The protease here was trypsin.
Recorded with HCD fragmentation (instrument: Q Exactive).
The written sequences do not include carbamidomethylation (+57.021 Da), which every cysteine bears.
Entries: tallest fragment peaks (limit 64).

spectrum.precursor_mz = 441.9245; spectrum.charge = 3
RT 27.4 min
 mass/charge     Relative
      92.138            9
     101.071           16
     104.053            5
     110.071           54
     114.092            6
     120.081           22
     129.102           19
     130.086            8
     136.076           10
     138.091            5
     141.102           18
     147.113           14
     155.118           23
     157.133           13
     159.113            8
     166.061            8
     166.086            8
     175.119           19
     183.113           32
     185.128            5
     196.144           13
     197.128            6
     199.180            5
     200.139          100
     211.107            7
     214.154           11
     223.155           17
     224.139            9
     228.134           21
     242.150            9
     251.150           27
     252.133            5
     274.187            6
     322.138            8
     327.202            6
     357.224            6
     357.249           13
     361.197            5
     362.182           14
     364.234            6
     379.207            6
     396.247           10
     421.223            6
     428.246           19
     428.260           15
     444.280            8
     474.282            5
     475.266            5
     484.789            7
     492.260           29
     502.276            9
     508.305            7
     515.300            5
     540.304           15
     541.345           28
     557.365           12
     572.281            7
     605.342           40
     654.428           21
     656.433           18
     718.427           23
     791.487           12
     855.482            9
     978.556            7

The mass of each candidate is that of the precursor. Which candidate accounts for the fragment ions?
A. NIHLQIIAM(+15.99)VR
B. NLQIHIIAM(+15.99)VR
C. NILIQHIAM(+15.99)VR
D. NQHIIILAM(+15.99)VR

B, NLQIHIIAM(+15.99)VR.

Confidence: confident
Peaks accounted for: imm Q at 101.071 | imm M at 104.053 | imm H at 110.071 | y1 at 175.119 | a2 at 200.139 | b2-17 at 211.107 | b2 at 228.134 | y2 at 274.187 | y3-64 at 357.224 | int(IHI) at 364.234 | int(QIH) at 379.207 | y7-64^2+ at 396.247 | y3 at 421.223 | y7^2+ at 428.246 | y4-64 at 428.260 | y8^2+ at 484.789 | y4 at 492.260 | y9-17^2+ at 540.304 | y5-64 at 541.345 | y5 at 605.342 | y6-64 at 654.428 | y6 at 718.427 | y7-64 at 791.487 | y7 at 855.482